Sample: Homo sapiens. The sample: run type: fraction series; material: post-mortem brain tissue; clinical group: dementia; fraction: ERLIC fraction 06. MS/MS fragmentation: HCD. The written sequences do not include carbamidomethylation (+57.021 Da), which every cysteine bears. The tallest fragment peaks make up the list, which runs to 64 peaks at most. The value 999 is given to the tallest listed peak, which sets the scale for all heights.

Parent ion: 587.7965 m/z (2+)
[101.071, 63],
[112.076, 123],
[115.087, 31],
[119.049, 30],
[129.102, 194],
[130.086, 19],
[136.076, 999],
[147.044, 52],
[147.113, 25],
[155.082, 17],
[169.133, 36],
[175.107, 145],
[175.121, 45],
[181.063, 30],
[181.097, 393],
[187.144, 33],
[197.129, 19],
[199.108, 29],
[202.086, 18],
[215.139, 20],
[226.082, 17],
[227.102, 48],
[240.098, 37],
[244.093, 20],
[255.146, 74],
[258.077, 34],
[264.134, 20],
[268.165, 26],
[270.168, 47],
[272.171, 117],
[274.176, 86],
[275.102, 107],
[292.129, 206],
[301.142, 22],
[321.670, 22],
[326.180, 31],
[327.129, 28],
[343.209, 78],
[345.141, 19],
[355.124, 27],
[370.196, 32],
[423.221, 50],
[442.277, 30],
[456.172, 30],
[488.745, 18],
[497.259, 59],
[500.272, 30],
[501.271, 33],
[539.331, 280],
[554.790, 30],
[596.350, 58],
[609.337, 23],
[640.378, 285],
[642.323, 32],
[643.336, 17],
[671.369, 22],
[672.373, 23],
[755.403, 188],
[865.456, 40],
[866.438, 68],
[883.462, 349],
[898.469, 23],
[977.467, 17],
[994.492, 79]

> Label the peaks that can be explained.
136.08: Y immonium | 181.10: int TP-H2O | 883.46: y8 | 640.38: y6 | 539.33: y5 | 292.13: b2 | 755.40: y7 | 272.17: y2 | 275.10: b2-NH3 | 994.49: y9-NH3 | 343.21: y3 | 255.15: y2-NH3 | 866.44: y8-NH3 | 101.07: Q immonium | 497.26: y9-H2O²⁺ | 270.17: y5²⁺ | 175.12: y1 | 865.46: y8-H2O | 169.13: int PV-CO | 326.18: y3-NH3 | 442.28: y4 | 199.11: int TP | 327.13: int QDT-H2O | 268.17: int PVA | 264.13: a2 | 244.09: int QD | 197.13: int PV | 345.14: int QDT

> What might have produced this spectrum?
YQQDTPVAPR (confidence 99%)

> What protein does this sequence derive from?
Protein YIF1B (YIF1B, Q5BJH7), residues 140 to 149.

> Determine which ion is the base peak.
Ion Y immonium is the peak at m/z 136.076: the immonium ion of tyrosine.